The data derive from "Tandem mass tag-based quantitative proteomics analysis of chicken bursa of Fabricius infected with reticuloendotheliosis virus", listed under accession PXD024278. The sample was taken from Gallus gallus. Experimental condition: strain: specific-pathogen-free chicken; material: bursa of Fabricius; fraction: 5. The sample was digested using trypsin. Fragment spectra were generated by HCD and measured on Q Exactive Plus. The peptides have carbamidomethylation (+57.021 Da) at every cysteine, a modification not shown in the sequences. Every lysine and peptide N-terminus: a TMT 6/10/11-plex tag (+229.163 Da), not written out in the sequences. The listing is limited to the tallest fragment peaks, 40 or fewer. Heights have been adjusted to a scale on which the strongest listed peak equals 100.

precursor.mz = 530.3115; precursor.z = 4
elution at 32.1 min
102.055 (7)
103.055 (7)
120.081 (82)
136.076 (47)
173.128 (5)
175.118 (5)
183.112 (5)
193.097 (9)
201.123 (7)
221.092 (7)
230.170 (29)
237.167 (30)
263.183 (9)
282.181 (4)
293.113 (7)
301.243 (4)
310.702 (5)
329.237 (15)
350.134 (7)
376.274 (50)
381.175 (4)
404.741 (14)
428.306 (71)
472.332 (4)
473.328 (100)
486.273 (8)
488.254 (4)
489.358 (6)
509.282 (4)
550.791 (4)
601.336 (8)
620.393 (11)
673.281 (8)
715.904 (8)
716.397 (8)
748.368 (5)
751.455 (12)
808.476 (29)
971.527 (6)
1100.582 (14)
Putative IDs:
  VVPPEGYEVVTVFPK - firm
Formula: C96[13C]8H162N18[15N]2O26
Theoretical neutral mass: 2117.2178 Da
Precursor mass error: -0.4 ppm
Share of listed intensity explained: 84%
Backbone bonds with an ion: 8 of 14
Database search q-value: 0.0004
From protein: PDZ and LIM domain 1 (PDLIM1, A0A8V0ZLR0)
Species: Gallus gallus
Precursor neutral mass: 2117.217 Da
Order not shown by the fragments: P3-E5, Y7-E8, V9-V12
Identified fragments: 102.055 = imm(E) | 120.081 = imm(F) | 136.076 = imm(Y) | 173.128 = int. VT-CO | 183.112 = int. VT-H2O | 193.097 = int. GY-CO | 201.123 = int. VT | 221.092 = int. GY | 230.170 = intact tag | 237.167 = y(2)²⁺ | 293.113 = int. YE | 301.243 = a(1) | 310.702 = y(3)²⁺ | 329.237 = b(1) | 350.134 = int. EGY | 376.274 = y(1) | 381.175 = int. PPEG | 428.306 = b(2) | 473.328 = y(2) | 620.393 = y(3) | 673.281 = int. PPEGYE | 751.455 = b(5) | 808.476 = b(6) | 1100.582 = b(8)